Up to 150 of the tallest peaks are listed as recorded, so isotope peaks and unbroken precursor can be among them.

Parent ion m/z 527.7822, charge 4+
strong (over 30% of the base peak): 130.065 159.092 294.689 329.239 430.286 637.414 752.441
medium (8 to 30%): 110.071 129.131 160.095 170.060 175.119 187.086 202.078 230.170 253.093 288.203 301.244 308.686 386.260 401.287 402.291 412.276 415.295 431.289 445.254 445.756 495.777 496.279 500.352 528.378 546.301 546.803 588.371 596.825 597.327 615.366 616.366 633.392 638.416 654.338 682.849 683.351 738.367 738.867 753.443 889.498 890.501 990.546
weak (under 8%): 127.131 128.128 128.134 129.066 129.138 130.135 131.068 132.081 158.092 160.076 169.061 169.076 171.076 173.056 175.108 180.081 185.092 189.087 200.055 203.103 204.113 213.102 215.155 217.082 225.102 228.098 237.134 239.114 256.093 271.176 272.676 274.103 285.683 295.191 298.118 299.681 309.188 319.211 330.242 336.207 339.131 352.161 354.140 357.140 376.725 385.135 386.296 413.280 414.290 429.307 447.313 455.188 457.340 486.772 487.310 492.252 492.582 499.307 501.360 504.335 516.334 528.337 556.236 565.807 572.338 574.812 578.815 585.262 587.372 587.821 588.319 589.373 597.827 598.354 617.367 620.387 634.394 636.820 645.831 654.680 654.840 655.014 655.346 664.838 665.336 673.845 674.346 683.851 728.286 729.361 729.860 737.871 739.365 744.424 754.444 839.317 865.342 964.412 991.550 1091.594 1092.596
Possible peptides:
1. (tmt)-VTWEGNTTTHDHVILR - firm, 99%
PTMs: a TMT 6/10/11-plex tag on the N-terminus | Chemical formula: C90[13C]4H147N26[15N]O28 | Theoretical neutral mass: 2107.1013 Da | Matched intensity: 65% | Bonds covered: 13 of 15 | Precursor neutral mass: 2107.100 Da | Residues whose order the peaks leave open: E4-N6
Interpreted peaks: immonium H at 110.071, reporter at 127.131, reporter at 128.128, reporter at 128.134, reporter at 129.131, reporter at 129.138, reporter at 130.135, y1-NH3 at 158.092, immonium W at 159.092, immonium W isotope at 160.095, internal-TT-CO at 175.108, y1 at 175.119, internal-TT-H2O at 185.092, internal-TT at 203.103, cleaved tag at 230.170, internal-HV at 237.134, internal-TH at 239.114, internal-HD at 253.093, y2-NH3 at 271.176, y2 at 288.203, a1 at 301.244, y5 2+ at 319.211, b1 at 329.239, b1 isotope at 330.242, internal-DHV at 352.161, internal-THD at 354.140, y6 2+ at 376.725, y3 at 401.287, y3 isotope at 402.291, b2-H2O at 412.276, b2-H2O isotope at 413.280, b2 at 430.286, b2 isotope at 431.289, y7 2+ at 445.254, y7 2+ isotope at 445.756, internal-TTHD at 455.188, y8-H2O 2+ at 486.772, y8 2+ at 495.777, y8 2+ isotope at 496.279, y4 at 500.352, y4 isotope at 501.360, y9 2+ at 546.301, y9 2+ isotope at 546.803, y10-H2O 2+ at 587.821, y10-H2O 2+ isotope at 588.319, a3 at 588.371, a3 isotope at 589.373, y10 2+ at 596.825, y10 2+ isotope at 597.327, y10 2+ 2nd isotope at 597.827, b3-H2O at 598.354, b3 at 616.366, b3 isotope at 617.367, y5-NH3 at 620.387, y5 at 637.414, y5 isotope at 638.416, y12-NH3 2+ at 673.845, y12-NH3 2+ isotope at 674.346, y13-H2O 2+ at 737.871, y13-NH3 2+ at 738.367, y13-NH3 2+ isotope at 738.867, y13-NH3 2+ 2nd isotope at 739.365, y6 at 752.441, y6 isotope at 753.443, y6 2nd isotope at 754.444, y7 at 889.498, y7 isotope at 890.501, y8 at 990.546, y8 isotope at 991.550, y9 at 1091.594, y9 isotope at 1092.596

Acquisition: The analysed material came from Chryseobacterium sp. P567. Sample conditions: strain: WX1; material: cells; time: 24 h; medium: doxycycline degradation medium. The proteins had been digested by trypsin. These are HCD spectra acquired on Orbitrap Exploris 480.